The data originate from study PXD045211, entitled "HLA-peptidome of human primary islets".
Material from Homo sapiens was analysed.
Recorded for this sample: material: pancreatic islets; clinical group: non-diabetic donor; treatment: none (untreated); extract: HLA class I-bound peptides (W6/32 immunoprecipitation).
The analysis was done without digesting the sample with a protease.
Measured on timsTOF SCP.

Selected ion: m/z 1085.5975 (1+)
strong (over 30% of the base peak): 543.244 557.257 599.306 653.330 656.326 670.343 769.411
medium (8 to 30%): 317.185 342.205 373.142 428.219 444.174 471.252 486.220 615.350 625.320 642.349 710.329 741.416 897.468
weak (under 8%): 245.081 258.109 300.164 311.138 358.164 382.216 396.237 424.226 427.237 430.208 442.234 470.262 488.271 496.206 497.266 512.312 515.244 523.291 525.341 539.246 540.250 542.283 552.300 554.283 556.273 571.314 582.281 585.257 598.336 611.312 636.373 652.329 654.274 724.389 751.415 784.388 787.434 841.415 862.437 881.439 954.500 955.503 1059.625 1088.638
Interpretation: ILDEQAVQGL (high, 99%)
Mods: none | Molecular formula: C47H80N12O17 | Calculated mass: 1084.5764 Da | Precursor mass error: +12.7 ppm | Share of listed intensity explained: 57% | Measured neutral mass: 1084.590 Da
Assignments: int. DE 245.081 | int. EQ 258.109 | y3 317.185 | b3 342.205 | int. LDE 358.164 | int. DEQ 373.142 | int. QAVQ 427.237 | int. EQAV 428.219 | int. DEQA 444.174 | y5-NH3 470.262 | b4 471.252 | int. LDEQ 486.220 | a5 571.314 | b5-NH3 582.281 | y6-NH3 598.336 | b5 599.306 | y6 615.350 | a6 642.349 | b6-H2O 652.329 | b6-NH3 653.330 | b6 670.343 | a7 741.416 | b7-H2O 751.415 | b7 769.411 | y8-H2O 841.415 | b8 897.468 | b9 954.500 | b9 iso1 955.503